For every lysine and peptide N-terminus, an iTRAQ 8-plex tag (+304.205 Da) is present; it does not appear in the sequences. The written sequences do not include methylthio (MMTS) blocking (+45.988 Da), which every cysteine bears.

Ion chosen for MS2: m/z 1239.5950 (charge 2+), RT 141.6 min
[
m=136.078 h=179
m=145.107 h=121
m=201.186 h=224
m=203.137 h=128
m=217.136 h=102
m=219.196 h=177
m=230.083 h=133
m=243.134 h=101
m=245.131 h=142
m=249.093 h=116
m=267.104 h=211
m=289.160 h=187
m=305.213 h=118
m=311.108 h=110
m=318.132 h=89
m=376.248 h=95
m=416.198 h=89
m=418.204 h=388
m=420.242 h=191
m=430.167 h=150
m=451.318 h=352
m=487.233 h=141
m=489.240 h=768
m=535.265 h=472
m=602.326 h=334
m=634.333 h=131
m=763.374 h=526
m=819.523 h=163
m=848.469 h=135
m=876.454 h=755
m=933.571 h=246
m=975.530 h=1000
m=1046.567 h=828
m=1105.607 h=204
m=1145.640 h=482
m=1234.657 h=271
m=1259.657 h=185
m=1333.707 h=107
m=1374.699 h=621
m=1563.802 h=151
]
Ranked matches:
- DDVELVAVNDPFITTDYM[+15.9949]T (confidence 99%)
Modified residues: oxidation on M18 | Chemical formula: C102[13C]7H168N23[15N]O39S | Monoisotopic mass: 2477.1826 Da | Mass error: -2.9 ppm | Matched intensity: 59% | Cleavages seen: 12 of 18 | Precursor neutral mass: 2477.175 Da | Specificity: one end was not made by the enzyme | Residues the ladder does not order: P11-D16, M18-T19
Explained peaks:
[
m=136.078 h=179 <Y immonium>
m=145.107 h=121 <?>
m=201.186 h=224 <?>
m=203.137 h=128 <?>
m=217.136 h=102 <?>
m=219.196 h=177 <?>
m=230.083 h=133 <?>
m=243.134 h=101 <int EL>
m=245.131 h=142 <?>
m=249.093 h=116 <y2-H2O+>
m=267.104 h=211 <y2+>
m=289.160 h=187 <?>
m=305.213 h=118 <intact tag>
m=311.108 h=110 <int YM[+15.9949]>
m=318.132 h=89 <int TTD>
m=376.248 h=95 <?>
m=416.198 h=89 <?>
m=418.204 h=388 <?>
m=420.242 h=191 <b1+>
m=430.167 h=150 <y3+>
m=451.318 h=352 <?>
m=487.233 h=141 <?>
m=489.240 h=768 <?>
m=535.265 h=472 <b2+>
m=602.326 h=334 <?>
m=634.333 h=131 <b3+>
m=763.374 h=526 <b4+>
m=819.523 h=163 <?>
m=848.469 h=135 <a5+>
m=876.454 h=755 <b5+>
m=933.571 h=246 <?>
m=975.530 h=1000 <b6+>
m=1046.567 h=828 <b7+>
m=1105.607 h=204 <?>
m=1145.640 h=482 <b8+>
m=1234.657 h=271 <?>
m=1259.657 h=185 <b9+>
m=1333.707 h=107 <?>
m=1374.699 h=621 <b10+>
m=1563.802 h=151 <?>
]

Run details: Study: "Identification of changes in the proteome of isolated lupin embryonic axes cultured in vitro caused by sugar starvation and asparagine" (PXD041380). The study's record names Lupinus albus and Lupinus mutabilis. The study asks how sugar starvation and asparagine feeding change the proteome of lupin embryonic axes, with a focus on lipid breakdown, peroxisomes and autophagy. Embryonic axes of white lupin and Andean lupin were isolated from imbibed seeds and cultured for 96 h in the dark on Heller medium with or without 60 mM sucrose, each with or without 35 mM asparagine. Proteins were compared by multiplexed iTRAQ labelling in three independent experiments. Protein digestion was performed with trypsin. Instrument = Q Exactive.